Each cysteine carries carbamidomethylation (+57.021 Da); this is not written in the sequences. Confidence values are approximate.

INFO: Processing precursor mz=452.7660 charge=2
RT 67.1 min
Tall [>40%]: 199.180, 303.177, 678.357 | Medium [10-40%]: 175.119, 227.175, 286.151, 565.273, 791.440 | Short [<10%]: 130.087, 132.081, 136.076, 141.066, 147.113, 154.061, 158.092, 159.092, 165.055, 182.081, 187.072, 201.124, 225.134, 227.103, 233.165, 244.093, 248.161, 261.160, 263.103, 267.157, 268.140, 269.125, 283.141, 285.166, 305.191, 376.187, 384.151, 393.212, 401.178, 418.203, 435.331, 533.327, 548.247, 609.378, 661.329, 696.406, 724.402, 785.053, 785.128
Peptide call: IILFDQR
Certainty: secure, 99%
Modifications: none | Error: -0.4 ppm | Bond coverage: 6 of 6 | Protein: Proline iminopeptidase (KK1_029851, A0A151S112) | Protein's organism: Cajanus cajan | Observed mass: 903.517 Da
Labelled peaks:
175.12: y1
303.18: y2
418.20: y3
565.27: y4
283.14: y4++
678.36: y5
791.44: y6
227.18: b2
158.09: y1-NH3
285.17: y2-H2O
286.15: y2-NH3
401.18: y3-NH3
548.25: y4-NH3
661.33: y5-NH3
199.18: a2
233.17: internal LF-CO
244.09: internal DQ
261.16: internal LF
263.10: internal FD
376.19: internal LFD

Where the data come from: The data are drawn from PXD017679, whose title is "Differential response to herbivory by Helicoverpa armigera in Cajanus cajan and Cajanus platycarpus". Sample origin: Cajanus cajan. Recorded for this sample: material: leaf. enzyme=trypsin. Measurements were performed with Q Exactive HF as the instrument.